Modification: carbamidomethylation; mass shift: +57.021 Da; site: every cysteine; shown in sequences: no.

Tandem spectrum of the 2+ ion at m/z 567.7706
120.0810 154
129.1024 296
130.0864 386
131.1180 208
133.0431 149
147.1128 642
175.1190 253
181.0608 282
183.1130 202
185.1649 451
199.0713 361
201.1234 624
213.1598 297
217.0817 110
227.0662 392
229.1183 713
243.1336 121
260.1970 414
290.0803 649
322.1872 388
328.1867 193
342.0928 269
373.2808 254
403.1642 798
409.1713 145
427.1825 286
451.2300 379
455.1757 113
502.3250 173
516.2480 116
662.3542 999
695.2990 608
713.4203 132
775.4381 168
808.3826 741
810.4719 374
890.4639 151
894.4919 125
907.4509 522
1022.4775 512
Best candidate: EDDICELLK [secure]
PTMs: only the fixed ones
Chemical formula: C47H79N11O19S
Monoisotopic mass: 1133.5274 Da
Precursor error: -0.7 ppm
Share of listed intensity explained: 38%
Bonds covered: 7 of 8
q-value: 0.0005
Stretches of unproven order: E1-D2
Annotation:
- 147.1128: y1
- 260.1970: y2
- 373.2808: y3
- 502.3250: y4
- 662.3542: y5
- 775.4381: y6
- 890.4639: y7
- 129.1024: y1-H2O
- 130.0864: y1-NH3
- 227.0662: b2-H2O
- 342.0928: b3-H2O
- 455.1757: b4-H2O
- 217.0817: a2
- 403.1642: int(ICE)
- 516.2480: int(ICEL)
- 133.0431: immonium C(cam)

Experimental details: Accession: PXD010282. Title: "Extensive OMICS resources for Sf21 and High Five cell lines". Species listed for the study: Spodoptera frugiperda and Trichoplusia ni. The sample: strain: Sf21; material: cells; extract: tryptic peptides, high pH reversed-phase prefractionated; method: MaxQuant Andromeda peak list, HCD FTMS. Digestion of the proteins employed trypsin. Peaks come from MaxQuant's processed lists, in which most multiply charged fragments are given as 1+.